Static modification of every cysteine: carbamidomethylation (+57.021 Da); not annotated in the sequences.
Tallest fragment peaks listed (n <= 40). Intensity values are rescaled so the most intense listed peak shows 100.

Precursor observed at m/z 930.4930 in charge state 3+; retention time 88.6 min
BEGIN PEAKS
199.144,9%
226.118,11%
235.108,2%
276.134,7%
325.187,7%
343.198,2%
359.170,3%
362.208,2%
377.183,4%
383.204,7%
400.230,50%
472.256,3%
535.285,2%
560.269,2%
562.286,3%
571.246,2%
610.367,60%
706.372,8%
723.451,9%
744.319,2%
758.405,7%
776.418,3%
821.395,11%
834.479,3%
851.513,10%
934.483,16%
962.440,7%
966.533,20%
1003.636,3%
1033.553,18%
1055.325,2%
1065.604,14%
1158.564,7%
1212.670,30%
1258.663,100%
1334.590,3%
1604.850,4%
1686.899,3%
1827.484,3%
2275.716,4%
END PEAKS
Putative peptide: VVYAETLSELEETLFVDQLPIPQR (prob. 90%)
Modifications: none
Theoretical neutral mass: 2788.4535 Da
Precursor mass error: +1.3 ppm
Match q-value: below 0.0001
Source protein: Rho GTPase-activating protein 68F (A0A5K4F9V7)
Position in protein: 270-293
Taxon: Schistosoma mansoni
Order not fixed by the main ion series: A4-E5, T6-L7, S8-L14, P20-I21, P22-R24
Fragment ions: y5 = 610.367 | y3 = 400.230 | y10 = 1212.670 | y8 = 966.533 | y9 = 1065.604 | internal PQ = 226.118 | y7 = 851.513 | y6 = 723.451 | b2 = 199.144 | y3-NH3 = 383.204 | b7-H2O = 758.405 | y7-NH3 = 834.479 | b5 = 562.286 | b7 = 776.418 | b3 = 362.208 | internal YA = 235.108

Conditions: Sample organism: Schistosoma mansoni. Sample details: material: esophageal fragment; time: adult, 45 days after mouse infection. Digestion: trypsin.